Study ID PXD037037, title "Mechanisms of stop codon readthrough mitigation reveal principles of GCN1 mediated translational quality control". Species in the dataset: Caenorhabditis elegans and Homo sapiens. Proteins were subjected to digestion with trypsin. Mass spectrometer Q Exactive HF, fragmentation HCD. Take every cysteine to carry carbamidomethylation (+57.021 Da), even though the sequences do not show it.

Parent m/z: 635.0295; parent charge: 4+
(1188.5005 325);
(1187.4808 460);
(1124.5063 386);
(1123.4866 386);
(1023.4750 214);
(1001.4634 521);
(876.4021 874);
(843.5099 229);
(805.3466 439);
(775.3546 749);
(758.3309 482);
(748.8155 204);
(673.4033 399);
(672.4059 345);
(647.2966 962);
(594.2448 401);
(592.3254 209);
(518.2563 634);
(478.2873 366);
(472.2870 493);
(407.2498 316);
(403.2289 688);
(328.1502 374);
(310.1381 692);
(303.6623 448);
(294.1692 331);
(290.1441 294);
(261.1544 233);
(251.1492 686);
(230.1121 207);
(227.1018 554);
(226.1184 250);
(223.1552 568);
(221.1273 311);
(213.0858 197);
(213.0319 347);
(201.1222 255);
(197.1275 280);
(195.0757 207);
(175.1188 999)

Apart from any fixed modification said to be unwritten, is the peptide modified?
Yes, as follows: oxidation on M6 and oxidation on M7.

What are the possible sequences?
RHLANM(+15.99)M(+15.99)GEDPETFTQEDIDR (secure)

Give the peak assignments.
y1: 175.1188
int DP: 213.0858
int HL-CO: 223.1552
int PE: 227.1018
int TQ: 230.1121
int HL: 251.1492
y2: 290.1441
b2: 294.1692
int PET-H2O: 310.1381
int PET: 328.1502
y3: 403.2289
b3: 407.2498
b4: 478.2873
y4: 518.2563
b5: 592.3254
b10(2+): 594.2448
y5: 647.2966
b13-H2O(2+): 748.8155
y6-NH3: 758.3309
y6: 775.3546
y7: 876.4021
y8: 1023.4750
b10-CH4SO: 1123.4866
y9: 1124.5063
b10: 1187.4808

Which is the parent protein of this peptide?
Small ribosomal subunit protein uS9m (MRPS9, P82933, Homo sapiens), residues 86 to 106.